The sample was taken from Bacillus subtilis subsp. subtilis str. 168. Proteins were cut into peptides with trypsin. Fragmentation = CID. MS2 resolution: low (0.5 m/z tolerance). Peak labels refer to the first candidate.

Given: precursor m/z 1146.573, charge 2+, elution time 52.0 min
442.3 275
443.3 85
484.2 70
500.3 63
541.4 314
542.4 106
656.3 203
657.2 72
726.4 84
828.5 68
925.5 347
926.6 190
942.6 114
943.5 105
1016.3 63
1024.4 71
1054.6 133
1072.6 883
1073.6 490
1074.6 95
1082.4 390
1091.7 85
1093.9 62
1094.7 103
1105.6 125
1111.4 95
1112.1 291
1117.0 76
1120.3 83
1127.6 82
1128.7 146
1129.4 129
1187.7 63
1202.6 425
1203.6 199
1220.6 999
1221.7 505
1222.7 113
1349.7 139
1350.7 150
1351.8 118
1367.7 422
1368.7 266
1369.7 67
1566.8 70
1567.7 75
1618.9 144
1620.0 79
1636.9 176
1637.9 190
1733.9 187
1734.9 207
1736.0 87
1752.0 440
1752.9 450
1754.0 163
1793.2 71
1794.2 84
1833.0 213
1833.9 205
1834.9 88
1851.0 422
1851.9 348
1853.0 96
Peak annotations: y(4) 442.3, y(5) 541.4, y(6) 656.3, y(8) 828.5, y(9) 925.5, y(10) 1072.6, y(11) 1187.7, y(12) 1350.7, y(14) 1566.8, y(16) 1793.2, y(19) 2+ 1082.4, b(4) 500.3, b(6) 726.4, b(8) 942.6, b(9) 1105.6, b(10) 1220.6, b(11) 1367.7, b(14) 1636.9, b(15) 1752.0, b(16) 1851.0, y(10)-H2O 1054.6, b(10)-H2O 1202.6, b(11)-H2O 1349.7, b(14)-H2O 1618.9, b(15)-H2O 1733.9, b(16)-H2O 1833.0, y(4) M+1 443.3, y(5) M+1 542.4, y(6) M+1 657.2, y(9) M+1 926.6, y(10) M+1 1073.6, b(10) M+1 1221.7, y(12) M+1 1351.8, b(11) M+1 1368.7, y(14) M+1 1567.7, b(14)-H2O M+1 1620.0, b(14) M+1 1637.9, b(15)-H2O M+1 1734.9, b(15) M+1 1752.9, y(16) M+1 1794.2, b(16) M+1 1851.9
Leading candidate: EVRDLLSEYDFPGDDVPVVK
Conf.: 0.99
Could also be: none in contention
PTMs: none
Calculated mass: 2291.1321 Da
Bond coverage: 11 of 19
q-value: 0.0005
Source protein: Elongation factor Tu (tuf, P33166)
Position in protein: 154-173
Organism: Bacillus subtilis
Neutral mass: 2291.131 Da
Specificity: one end was not made by the enzyme
Residues the ladder does not order: V2-D4, S7-E8, G13-D14, P17-K20